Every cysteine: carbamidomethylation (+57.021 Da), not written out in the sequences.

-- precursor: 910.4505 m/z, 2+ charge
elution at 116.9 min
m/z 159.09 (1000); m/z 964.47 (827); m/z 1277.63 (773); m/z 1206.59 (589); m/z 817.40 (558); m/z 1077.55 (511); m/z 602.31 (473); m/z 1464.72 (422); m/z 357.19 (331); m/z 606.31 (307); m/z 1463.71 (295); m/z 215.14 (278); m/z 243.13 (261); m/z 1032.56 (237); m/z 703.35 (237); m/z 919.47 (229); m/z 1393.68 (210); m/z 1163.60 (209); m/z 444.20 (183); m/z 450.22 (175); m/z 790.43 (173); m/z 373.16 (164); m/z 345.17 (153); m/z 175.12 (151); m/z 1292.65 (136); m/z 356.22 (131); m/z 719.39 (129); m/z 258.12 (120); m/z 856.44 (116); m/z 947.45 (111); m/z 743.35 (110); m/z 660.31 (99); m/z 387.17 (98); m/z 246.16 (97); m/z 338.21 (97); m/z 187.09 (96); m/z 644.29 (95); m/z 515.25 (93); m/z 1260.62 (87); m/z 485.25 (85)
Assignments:
m/z 159.09: imm. W
m/z 175.12: y1
m/z 246.16: y2
m/z 258.12: internal-AW
m/z 345.17: internal-WW-28
m/z 357.19: b3
m/z 373.16: internal-WW
m/z 387.17: internal-WAE
m/z 444.20: internal-AWW
m/z 602.31: y5
m/z 703.35: y6
m/z 743.35: b6
m/z 817.40: y7
m/z 856.44: b7
m/z 947.45: y8-17
m/z 964.47: y8
m/z 1077.55: y9
m/z 1206.59: y10
m/z 1260.62: y11-17
m/z 1277.63: y11
m/z 1463.71: y12
Suggested sequence: VAWWAELFNTPCVAR [0.99]
PTMs: only the fixed ones | Error: -0.6 ppm | From protein: Thiamine phosphate synthase (EHO51_14020, A0A3G8M6Y5) | Protein positions: 142-156
Looks chimeric with: EILATEMLEALGVDTSK, charge 2, m/z 910.47; its peaks: b2 243.13, b3 356.22, y4 450.22, y6 606.31, y8 790.43, y9 919.47, y10 1032.56, y11 1163.60, y12 1292.65, y13 1393.68, y14 1464.72

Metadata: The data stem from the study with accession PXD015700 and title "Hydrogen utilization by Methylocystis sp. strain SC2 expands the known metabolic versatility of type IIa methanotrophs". Derived from Methylocystis hydrogenophila. Proteins were cut into peptides with trypsin. The peptides were measured on Q Exactive.